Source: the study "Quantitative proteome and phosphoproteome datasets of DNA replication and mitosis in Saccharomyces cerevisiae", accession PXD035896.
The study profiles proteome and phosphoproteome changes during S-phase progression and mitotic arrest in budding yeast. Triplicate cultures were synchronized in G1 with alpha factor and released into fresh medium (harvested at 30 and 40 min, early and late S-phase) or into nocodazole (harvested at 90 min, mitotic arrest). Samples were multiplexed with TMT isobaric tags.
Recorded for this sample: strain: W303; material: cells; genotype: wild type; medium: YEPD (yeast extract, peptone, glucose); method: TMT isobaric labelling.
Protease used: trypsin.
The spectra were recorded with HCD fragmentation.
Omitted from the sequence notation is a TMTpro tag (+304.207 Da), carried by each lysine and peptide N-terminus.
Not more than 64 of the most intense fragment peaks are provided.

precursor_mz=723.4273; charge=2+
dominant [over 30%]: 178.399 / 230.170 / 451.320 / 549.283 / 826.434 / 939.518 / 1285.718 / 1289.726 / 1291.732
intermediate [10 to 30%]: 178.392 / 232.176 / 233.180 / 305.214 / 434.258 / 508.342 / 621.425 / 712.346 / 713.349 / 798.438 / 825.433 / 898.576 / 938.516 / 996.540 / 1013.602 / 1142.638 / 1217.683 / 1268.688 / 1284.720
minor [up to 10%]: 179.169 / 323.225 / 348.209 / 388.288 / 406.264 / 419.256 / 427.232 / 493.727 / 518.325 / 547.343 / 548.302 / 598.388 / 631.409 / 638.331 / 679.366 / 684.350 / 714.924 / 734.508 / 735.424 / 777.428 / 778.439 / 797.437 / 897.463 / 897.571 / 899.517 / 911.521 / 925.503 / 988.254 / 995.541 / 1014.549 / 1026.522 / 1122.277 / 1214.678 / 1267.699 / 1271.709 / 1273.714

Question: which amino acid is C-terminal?
Lysine, written K.

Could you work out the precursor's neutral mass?
From (m/z − 1.00728) × 2 we get 1444.840 Da.

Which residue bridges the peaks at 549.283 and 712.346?
That is a gap of 163.063, so it matches tyrosine (Y) (residue mass 163.063).

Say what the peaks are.
| m/z | ion |
|---|---|
| 451.320 | y1+ +K |
| 508.342 | y2+ +G |
| 621.425 | y3+ +L |
| 734.508 | y4+ +L |
| 897.571 | y5+ +Y |
| 434.258 | b1+ +E |
| 549.283 | b2+ +D |
| 712.346 | b3+ +Y |
| 825.433 | b4+ +L |
| 938.516 | b5+ +L |
| 995.541 | b6+ +G |
| 406.264 | a1+ |
| 684.350 | a3+ |
| 797.437 | a4+ |
| 305.214 | tag ion |

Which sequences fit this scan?
EDYLLGK (prob. 99%)

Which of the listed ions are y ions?
y1, y2, y3, y4 and y5.